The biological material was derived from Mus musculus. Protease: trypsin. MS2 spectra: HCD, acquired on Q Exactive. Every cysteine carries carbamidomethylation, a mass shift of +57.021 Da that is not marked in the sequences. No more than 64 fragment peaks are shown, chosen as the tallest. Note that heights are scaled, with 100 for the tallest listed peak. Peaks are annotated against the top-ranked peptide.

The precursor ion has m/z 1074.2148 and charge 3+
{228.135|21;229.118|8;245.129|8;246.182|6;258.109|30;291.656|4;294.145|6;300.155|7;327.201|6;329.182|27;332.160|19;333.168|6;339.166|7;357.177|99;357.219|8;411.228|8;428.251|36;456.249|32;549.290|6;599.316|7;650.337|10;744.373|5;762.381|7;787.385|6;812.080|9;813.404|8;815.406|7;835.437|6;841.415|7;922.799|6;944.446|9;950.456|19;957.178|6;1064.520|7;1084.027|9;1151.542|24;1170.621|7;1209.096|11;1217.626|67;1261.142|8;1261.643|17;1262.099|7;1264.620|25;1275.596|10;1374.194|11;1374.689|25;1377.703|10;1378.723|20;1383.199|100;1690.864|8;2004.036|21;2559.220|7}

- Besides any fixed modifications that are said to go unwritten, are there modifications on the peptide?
  No.

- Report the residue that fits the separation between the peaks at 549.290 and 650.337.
  The match is threonine (T): gap 101.047, residue mass 101.048.

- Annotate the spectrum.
  246.182 is y2 | 549.290 is y5 | 650.337 is y6 | 813.404 is y7 | 950.456 is y8 | 1064.520 is y9 | 1151.542 is y10 | 1264.620 is y11 | 1377.703 is y12 | 1690.864 is y15 | 2004.036 is y18 | 1084.027 is y19++ | 1261.142 is y23++ | 1383.199 is y25++ | 228.135 is b3 | 357.177 is b4 | 456.249 is b5 | 1217.626 is b12 | 357.219 is y3-H2O | 1209.096 is y22-NH3++ | 1374.194 is y25-H2O++ | 1374.689 is y25-NH3++ | 339.166 is b4-H2O | 329.182 is a4 | 428.251 is a5 | 229.118 is int. EV | 245.129 is int. PF | 258.109 is int. GAE | 300.155 is int. AEV | 332.160 is int. PFS | 599.316 is int. PFSPGL | 1261.643 is y23++ M+1

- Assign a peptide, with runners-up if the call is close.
  VGAEVPFSPGLYANQAEILLSNHYTSSEVK
Probability: 0.99

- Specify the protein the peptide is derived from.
  Nuclear pore membrane glycoprotein 210 (Nup210, Q9QY81), residues 1681 to 1710.

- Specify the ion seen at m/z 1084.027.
  Assignment for m/z 1084.027: y19++, i.e. the last 19 residues (YANQAEILLSNHYTSSEVK), charge 2+.